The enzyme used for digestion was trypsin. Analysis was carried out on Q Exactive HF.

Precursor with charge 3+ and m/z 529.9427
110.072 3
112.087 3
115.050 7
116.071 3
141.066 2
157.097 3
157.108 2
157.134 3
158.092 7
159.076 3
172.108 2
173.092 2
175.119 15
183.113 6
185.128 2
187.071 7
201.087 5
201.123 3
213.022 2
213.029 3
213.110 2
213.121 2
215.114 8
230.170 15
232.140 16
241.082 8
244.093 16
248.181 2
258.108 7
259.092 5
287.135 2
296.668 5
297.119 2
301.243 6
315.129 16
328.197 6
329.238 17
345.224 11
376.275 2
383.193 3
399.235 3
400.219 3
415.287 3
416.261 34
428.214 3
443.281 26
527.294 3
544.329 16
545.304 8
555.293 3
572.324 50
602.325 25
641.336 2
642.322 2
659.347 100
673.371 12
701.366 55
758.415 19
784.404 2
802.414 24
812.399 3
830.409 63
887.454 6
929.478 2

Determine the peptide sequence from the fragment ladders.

Precursor m/z = 529.9427, charge = 3+, neutral mass = 1586.806 Da.

y series, C-terminal residue first, counted from water plus a proton (19.018):
y1 175.119: +156.101 = R
y2 232.140: +57.021 = G
y3 345.224: +113.084 = L/I
y4 416.261: +71.037 = A
y5 545.304: +129.043 = E
y6 602.325: +57.021 = G
y7 659.347: +57.022 = G
y8 758.415: +99.068 = V
y9 887.454: +129.039 = E
Remainder from the last y ion to MH+: 700.36 = a gap (residues unknown)

b fragments, read from the N-terminus, starting with one proton (1.007):
b1 329.238: +328.231 = V with the terminal +229.16
b2 443.281: +114.043 = N
b3 572.324: +129.043 = E
b4 701.366: +129.042 = E
b5 830.409: +129.043 = E
b6 929.478: +99.069 = V

[TMT6plex]-VNEEEVGGEALGR is the matched peptide, and its calculated mass is 1586.810 Da. The mass differences alone cannot distinguish L from I.

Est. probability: 99%
Peak assignments: 659.347 = y7, 830.409 = b5, 701.366 = b4, 572.324 = b3, 416.261 = y4, 443.281 = b2, 602.325 = y6, 802.414 = a5, 758.415 = y8, 329.238 = b1, 544.329 = a3, 232.140 = y2, 244.093 = int NE, 315.129 = int GGEA, 175.119 = y1, 230.170 = intact tag, 673.371 = a4, 345.224 = y3, 545.304 = y5, 215.114 = y2-NH3, 241.082 = int EE-H2O, 158.092 = y1-NH3, 187.071 = int GE, 115.050 = int GG, 258.108 = int GEA, 328.197 = y3-NH3, 301.243 = a1, 887.454 = y9, 201.087 = int EA, 259.092 = int EE, 812.399 = b5-H2O, 112.087 = Imm-R-NH3, 157.097 = int VG, 157.134 = int AL-CO, 159.076 = int GE-CO, 399.235 = y4-NH3, 527.294 = y5-H2O, 415.287 = a2, 555.293 = b3-NH3, 641.336 = y7-H2O, 642.322 = y7-NH3, 185.128 = int AL, 173.092 = int EA-CO, 157.108 = y1-H2O, 929.478 = b6